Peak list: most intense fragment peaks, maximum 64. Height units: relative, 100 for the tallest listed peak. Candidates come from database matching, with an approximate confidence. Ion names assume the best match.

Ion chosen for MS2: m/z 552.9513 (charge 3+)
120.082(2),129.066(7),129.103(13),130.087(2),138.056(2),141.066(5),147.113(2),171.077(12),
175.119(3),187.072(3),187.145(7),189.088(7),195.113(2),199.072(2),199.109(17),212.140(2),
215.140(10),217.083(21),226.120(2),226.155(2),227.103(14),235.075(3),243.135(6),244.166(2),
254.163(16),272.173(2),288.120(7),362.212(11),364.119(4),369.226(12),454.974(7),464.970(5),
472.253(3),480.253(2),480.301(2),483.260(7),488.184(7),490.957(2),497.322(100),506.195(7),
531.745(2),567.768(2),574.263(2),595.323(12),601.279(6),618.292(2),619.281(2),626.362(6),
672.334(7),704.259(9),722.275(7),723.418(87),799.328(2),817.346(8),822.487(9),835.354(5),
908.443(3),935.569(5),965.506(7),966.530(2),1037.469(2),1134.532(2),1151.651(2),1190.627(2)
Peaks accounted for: 147.113 y1 +K, 244.166 y2 +P, 497.322 y4 +PR, 626.362 y5 +E, 723.418 y6 +P, 362.212 y6(2+), 822.487 y7 +V, 935.569 y8 +L, 1151.651 y10 +SE, 217.083 b2 +TD, 288.120 b3 +A, 506.195 b5 +AM(+15.99), 722.275 b7 +SE, 835.354 b8 +L, 129.103 y1-18, 130.087 y1-17, 226.155 y2-18, 199.072 b2-18, 488.184 b5-18, 704.259 b7-18, 817.346 b8-18, 189.088 a2, 187.072 int. DA, 199.109 int. PE-28, 215.140 int. EL-28, 227.103 int. PE, 235.075 int. M(+15.99)S, 243.135 int. EL, 254.163 int. PR, 364.119 int. M(+15.99)SE
Assignment: TDAAM(+15.99)SELVPEPRPK [99%]
Modified residues: oxidation on M5
Chemical formula: C70H117N19O25S
Calculated mass: 1655.8189 Da
Source protein: Neuronal-specific septin-3 (SEPTIN3, Q9UH03)
Residues: 10-24
Species: Homo sapiens
Precursor neutral mass: 1655.832 Da
Order not shown by the fragments: T1-D2, A4-M5, S6-E7, P12-R13

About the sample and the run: In terms of species, the sample is from Homo sapiens. Enzymatic digestion was performed using trypsin. Note that fragmentation was by HCD.